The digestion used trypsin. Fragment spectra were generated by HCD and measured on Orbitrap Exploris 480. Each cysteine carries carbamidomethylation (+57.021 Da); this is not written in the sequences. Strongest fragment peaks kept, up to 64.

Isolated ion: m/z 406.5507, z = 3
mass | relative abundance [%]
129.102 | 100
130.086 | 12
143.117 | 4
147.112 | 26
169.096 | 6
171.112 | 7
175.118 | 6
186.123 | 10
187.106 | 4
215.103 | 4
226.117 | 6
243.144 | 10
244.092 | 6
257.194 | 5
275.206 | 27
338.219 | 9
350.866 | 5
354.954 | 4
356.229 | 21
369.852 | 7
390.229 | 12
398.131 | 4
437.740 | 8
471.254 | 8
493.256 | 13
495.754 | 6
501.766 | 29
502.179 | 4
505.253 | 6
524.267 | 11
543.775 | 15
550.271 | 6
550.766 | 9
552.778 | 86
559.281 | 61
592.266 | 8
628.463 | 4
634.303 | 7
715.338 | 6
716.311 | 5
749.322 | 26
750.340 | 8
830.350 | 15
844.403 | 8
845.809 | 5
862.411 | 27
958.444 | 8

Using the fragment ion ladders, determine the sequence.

Precursor record: m/z 406.5507 | charge 3+ | neutral mass 1216.630 Da.

Here is the y series, read from the C-terminus and starting from water plus a proton (19.018):
y1 147.112: +128.094 = K
y2 275.206: +128.094 = K
y3 390.229: +115.023 = D
y4 505.253: +115.024 = D
y5 634.303: +129.050 = E
y6 749.322: +115.019 = D
y7 862.411: +113.089 = L/I
The gap from the last y ion to the whole peptide (MH+) is 355.23, which corresponds to a gap that this step does not resolve

Series: b; read from: N-terminus; start: a proton (1.007):
b2 171.112: +170.105 = a gap consistent with A + V, or G + L/I
b4 356.229: +185.117 = a gap consistent with G + K

Partial sequence: {170.105}{185.117}LDEDDKK. L is written for L/I.

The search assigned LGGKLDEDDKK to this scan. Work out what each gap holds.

- LG: calculated 170.106, observed 170.105
- GK: calculated 185.116, observed 185.117
Calculated mass 1216.630 Da; observed 1216.630 Da.

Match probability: 0.99
Ions assigned: 129.102 y1-H2O; 552.778 y10++; 275.206 y2; 862.411 y7; 147.112 y1; 749.322 y6; 356.229 b4; 543.775 y10-H2O++; 390.229 y3; 130.086 y1-NH3; 524.267 y9++; 186.123 internal-GK; 243.144 internal-GGK; 338.219 b4-H2O; 844.403 y7-H2O; 171.112 b2; 634.303 y5; 495.754 y8++; 505.253 y4; 257.194 y2-H2O; 143.117 a2; 187.106 y3-NH3++